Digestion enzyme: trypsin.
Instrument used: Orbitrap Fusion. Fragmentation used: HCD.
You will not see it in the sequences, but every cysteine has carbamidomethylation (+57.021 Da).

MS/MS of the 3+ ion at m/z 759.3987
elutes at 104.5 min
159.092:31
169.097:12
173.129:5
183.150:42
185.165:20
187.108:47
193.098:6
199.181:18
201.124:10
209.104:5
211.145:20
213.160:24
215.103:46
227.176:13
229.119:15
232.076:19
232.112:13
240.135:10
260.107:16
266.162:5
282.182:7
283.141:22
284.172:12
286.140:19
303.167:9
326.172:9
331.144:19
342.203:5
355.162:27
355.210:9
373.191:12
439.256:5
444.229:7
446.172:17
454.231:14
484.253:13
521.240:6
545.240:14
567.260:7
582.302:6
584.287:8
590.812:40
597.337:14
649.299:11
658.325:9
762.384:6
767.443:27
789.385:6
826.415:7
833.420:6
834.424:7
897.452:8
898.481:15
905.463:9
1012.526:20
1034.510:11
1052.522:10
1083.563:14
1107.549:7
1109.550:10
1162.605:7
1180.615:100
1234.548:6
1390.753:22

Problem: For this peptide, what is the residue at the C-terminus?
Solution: Lysine [K].

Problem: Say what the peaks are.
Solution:
  284.172 y2 +HK
  355.210 y3 +A
  484.253 y4 +E
  597.337 y5 +I
  767.443 y7 +GL
  898.481 y8 +M
  1012.526 y9 +N
  1083.563 y10 +A
  1180.615 y11 +P
  590.812 y11++
  1390.753 y13 +PI
  215.103 b2 +DV
  286.140 b3 +A
  446.172 b4 +C
  545.240 b5 +V
  658.325 b6 +I
  266.162 y2-H2O
  1162.605 y11-H2O
  582.302 y11-NH3++
  187.108 a2
  169.097 PA internal
  183.150 PI-CO internal
  185.165 VI-CO internal
  199.181 LI-CO internal
  201.124 VE-CO internal
  209.104 AH internal
  211.145 PI internal
  213.160 VI internal
  227.176 LI internal
  229.119 VE internal
  232.076 AC internal
  232.112 CV-CO internal
  260.107 CV internal
  282.182 IPA internal
  283.141 PAN internal
  326.172 VEP internal
  331.144 VAC internal
  342.203 IVE internal
  373.191 CVI internal
  439.256 IVEP internal
  444.229 ACVI internal
  584.287 PANMGL internal

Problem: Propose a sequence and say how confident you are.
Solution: DVACVIVEPIPANMGLIEAHK - 0.99